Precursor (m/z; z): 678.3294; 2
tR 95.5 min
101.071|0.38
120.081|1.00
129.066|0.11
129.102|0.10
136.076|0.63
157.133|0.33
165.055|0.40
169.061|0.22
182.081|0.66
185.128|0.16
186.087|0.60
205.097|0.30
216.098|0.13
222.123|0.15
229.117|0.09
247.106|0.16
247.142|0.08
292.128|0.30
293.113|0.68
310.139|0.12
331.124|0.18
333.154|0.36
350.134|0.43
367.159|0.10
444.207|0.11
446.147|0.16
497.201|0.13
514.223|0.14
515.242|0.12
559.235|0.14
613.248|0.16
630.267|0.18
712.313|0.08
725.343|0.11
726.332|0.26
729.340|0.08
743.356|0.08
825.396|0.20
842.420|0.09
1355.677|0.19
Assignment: ALDNTDLVFGQY (confident, 99%)
Mods: none | Elemental formula: C61H90N14O21 | Mass error: +2.8 ppm | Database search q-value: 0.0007
Annotated peaks:
Q immonium 101.071
F immonium 120.081
Y immonium 136.076
a2 157.133
y1 182.081
b2 185.128
int GQ 186.087
int FG 205.097
int NT 216.098
int LD 229.117
int VF 247.142
y2-H2O 292.128
y2-NH3 293.113
y2 310.139
int DNT 331.124
int FGQ 333.154
y3-NH3 350.134
y3 367.159
int LDNT 444.207
int DNTD 446.147
y4-NH3 497.201
y4 514.223
b5 515.242
b6-NH3 613.248
b6 630.267
b7-H2O 725.343
b7-NH3 726.332
b7 743.356
b8-NH3 825.396
b8 842.420

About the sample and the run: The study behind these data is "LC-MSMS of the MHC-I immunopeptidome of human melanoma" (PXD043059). The sample under study is from Homo sapiens. The study maps the MHC class I immunopeptidome of human melanoma to identify tumor antigens for immunotherapy. HLA class I-bound peptides were immunopurified and sequenced by LC-MS/MS, and the peptides were identified against sample-specific databases built from RNA-sequencing. The deposited runs come from several melanoma samples (cell lines or tumor tissues), each injected once or twice, with no treatment groups. Experimental condition: extract: MHC class I immunoprecipitated peptides. Data were acquired on peptides that had not been treated with a protease. Instrument: orbitrap.